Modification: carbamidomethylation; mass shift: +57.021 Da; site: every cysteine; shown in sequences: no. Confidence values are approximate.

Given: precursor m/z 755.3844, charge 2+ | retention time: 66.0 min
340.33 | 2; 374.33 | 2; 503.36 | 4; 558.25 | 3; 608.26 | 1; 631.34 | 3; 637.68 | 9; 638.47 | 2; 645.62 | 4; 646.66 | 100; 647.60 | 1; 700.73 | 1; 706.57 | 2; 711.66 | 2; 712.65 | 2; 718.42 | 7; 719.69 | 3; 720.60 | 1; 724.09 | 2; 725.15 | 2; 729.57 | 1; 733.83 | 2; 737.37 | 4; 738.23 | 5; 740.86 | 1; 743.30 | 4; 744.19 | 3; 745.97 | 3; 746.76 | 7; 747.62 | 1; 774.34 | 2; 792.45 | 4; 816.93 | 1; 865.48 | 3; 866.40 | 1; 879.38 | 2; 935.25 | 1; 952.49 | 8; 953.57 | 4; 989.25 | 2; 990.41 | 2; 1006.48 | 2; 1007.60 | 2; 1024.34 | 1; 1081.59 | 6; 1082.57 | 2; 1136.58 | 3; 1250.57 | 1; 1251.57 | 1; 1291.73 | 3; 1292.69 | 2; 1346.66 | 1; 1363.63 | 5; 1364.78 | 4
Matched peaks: 374.33 y3, 503.36 y4, 558.25 b5, 631.34 y5, 637.68 y11-H2O++, 646.66 y11++, 718.42 y6, 774.34 b7-H2O, 792.45 b7, 865.48 y7, 866.40 y7 isotope, 952.49 y8, 953.57 y8 isotope, 1007.60 b9, 1081.59 y9, 1082.57 y9 isotope, 1136.58 b10, 1291.73 y11, 1292.69 y11 isotope, 1363.63 b12, 1364.78 b12 isotope
Likeliest peptide: AFPLESFSQENIK, high, 99%
Modified residues: none
Chemical formula: C69H104N16O22
Calculated mass: 1508.7511 Da
Matched intensity: 71%
Protein: ATP synthase subunit delta, mitochondrial (ATP16, Q12165)
Neutral mass: 1508.754 Da
Termini: one end was not made by the enzyme
Residues whose order the peaks leave open: A1-F2, P3-L4, N11-I12

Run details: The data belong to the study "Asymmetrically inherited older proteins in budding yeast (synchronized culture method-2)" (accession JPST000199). The sample is from Saccharomyces cerevisiae. Sample conditions: run type: fraction series; material: daughter cells; time: one synchronized cell cycle from virgin G1 cells; fraction: 4. Digestion was done with trypsin. Instrument used: LTQ Orbitrap. Expect fragment mass errors of up to 0.5 m/z.